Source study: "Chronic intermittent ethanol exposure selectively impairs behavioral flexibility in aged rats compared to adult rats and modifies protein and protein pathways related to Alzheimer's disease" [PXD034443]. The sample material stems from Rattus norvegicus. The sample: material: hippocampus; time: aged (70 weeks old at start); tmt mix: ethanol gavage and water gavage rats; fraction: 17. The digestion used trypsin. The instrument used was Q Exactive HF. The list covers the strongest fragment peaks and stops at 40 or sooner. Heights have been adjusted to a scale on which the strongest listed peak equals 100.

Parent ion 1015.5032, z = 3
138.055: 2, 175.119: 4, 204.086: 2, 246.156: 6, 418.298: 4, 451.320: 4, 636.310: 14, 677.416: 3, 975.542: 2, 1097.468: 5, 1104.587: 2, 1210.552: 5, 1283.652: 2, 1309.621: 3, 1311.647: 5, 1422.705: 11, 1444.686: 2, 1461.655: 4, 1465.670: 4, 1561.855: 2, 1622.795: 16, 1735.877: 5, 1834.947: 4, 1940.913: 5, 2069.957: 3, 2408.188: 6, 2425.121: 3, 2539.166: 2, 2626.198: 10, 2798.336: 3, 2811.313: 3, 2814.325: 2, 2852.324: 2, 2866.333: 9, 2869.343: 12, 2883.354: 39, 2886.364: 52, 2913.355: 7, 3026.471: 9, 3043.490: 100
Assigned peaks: none
Interpretation: unassigned